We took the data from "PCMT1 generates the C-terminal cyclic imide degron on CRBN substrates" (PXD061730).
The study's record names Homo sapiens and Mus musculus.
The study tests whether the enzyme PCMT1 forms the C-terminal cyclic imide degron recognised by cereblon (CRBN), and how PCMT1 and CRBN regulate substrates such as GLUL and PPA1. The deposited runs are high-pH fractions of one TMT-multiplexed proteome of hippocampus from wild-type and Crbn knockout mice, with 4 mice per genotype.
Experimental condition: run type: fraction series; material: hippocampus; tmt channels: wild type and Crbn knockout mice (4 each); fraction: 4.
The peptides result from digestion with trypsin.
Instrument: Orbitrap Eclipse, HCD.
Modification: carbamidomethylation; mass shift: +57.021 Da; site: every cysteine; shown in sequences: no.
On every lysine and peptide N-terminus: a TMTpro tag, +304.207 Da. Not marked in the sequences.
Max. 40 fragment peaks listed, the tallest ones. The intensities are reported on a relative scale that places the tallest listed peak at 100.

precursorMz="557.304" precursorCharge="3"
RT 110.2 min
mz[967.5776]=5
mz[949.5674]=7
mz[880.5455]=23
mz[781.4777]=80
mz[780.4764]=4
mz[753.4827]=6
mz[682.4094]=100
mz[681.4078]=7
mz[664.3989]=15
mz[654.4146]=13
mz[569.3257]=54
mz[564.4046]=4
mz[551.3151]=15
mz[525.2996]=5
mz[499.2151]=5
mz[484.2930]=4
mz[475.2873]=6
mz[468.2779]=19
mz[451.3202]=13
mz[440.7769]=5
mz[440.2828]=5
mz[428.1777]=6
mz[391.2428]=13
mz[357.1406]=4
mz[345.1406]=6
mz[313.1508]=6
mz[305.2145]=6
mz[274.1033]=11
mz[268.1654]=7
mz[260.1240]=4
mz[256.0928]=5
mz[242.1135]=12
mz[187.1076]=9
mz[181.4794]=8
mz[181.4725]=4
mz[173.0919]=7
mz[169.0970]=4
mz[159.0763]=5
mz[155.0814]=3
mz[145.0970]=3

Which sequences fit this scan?
- YTIVVSATASDAAP [high, 99%]

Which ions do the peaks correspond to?
187.1076 y2+, 468.2779 b1+, 569.3257 b2+, 682.4094 b3+, 781.4777 b4+, 880.5455 b5+, 967.5776 b6+, 169.0970 y2-H2O+, 551.3151 b2-H2O+, 664.3989 b3-H2O+, 949.5674 b6-H2O+, 440.2828 a1+, 654.4146 a3+, 753.4827 a4+, 145.0970 int AT-CO, 155.0814 int AT-H2O, 159.0763 int SA, 173.0919 int AT, 242.1135 int SAT-H2O, 256.0928 int ASD-H2O, 260.1240 int SAT, 274.1033 int ASD, 345.1406 int ASDA, 305.2145 tag ion

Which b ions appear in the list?
b1, b2, b3, b4, b5 and b6.

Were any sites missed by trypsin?
Missed cleavages: none.

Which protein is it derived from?
ATP synthase F(1) complex subunit alpha, mitochondrial (ATP5F1A, P25705, Homo sapiens), residues 271 to 284 (shared; other genes: 1).